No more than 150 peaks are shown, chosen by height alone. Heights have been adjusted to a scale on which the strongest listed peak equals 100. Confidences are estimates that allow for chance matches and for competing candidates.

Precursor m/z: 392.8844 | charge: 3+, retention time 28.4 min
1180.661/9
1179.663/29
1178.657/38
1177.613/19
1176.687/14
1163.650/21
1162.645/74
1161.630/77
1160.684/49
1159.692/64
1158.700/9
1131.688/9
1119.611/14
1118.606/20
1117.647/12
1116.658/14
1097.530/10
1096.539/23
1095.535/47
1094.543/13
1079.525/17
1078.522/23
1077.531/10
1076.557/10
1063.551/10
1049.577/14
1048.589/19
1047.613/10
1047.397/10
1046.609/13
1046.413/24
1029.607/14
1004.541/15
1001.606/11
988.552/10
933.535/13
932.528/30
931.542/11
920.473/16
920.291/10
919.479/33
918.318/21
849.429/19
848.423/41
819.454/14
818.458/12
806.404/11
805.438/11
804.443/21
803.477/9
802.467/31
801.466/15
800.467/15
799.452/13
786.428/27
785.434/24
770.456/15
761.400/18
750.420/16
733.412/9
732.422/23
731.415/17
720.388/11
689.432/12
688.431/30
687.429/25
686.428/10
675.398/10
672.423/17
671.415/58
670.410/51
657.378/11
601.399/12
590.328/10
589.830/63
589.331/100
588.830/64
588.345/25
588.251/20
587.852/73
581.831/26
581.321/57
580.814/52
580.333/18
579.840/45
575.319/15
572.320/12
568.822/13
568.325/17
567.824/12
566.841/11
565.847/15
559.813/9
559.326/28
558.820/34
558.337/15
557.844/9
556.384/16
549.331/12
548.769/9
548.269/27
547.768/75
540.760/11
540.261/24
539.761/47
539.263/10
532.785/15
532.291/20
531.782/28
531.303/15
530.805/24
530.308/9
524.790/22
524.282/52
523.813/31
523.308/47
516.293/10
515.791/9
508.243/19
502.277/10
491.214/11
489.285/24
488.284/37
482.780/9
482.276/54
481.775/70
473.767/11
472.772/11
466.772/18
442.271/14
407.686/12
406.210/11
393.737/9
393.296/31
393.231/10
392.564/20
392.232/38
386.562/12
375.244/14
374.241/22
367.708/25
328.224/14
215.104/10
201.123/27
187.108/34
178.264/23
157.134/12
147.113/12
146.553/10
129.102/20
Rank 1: DVFERPSAKK
Confidence: 0.99
Mods: none
Calculated mass: 1175.6299 Da
Mass error: +1.3 ppm
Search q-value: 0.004
Precursor neutral mass: 1175.631 Da
Peak assignments: 129.102 (y1-H2O) | 147.113 (y1) | 187.108 (a2) | 215.104 (b2) | 407.686 (b7-NH3 2+) | 472.772 (y8-H2O 2+) | 473.767 (z8 2+) | 481.775 (y8 2+) | 482.276 (y8 2+ iso1) | 482.780 (y8 2+ iso2) | 491.214 (b4) | 508.243 (c4) | 523.308 (z9 2+) | 523.813 (z9 2+ iso1) | 524.282 (c9 2+) | 532.291 (int. VFER) | 670.410 (z6) | 686.428 (y6) | 761.400 (c6) | 799.452 (z7) | 800.467 (z7+H) | 848.423 (c7) | 849.429 (c7 iso1) | 919.479 (c8)

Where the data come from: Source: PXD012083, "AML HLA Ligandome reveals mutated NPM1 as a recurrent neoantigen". The material is from Homo sapiens. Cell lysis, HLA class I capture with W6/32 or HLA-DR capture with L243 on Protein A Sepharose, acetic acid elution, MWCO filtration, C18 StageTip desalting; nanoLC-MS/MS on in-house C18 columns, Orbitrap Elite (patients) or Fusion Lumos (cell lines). Recorded for this sample: clinical group: acute myeloid leukemia; extract: HLA-bound peptides (immunoprecipitation). Data were acquired on peptides that had not been treated with a protease. The fragments were produced by EThcD.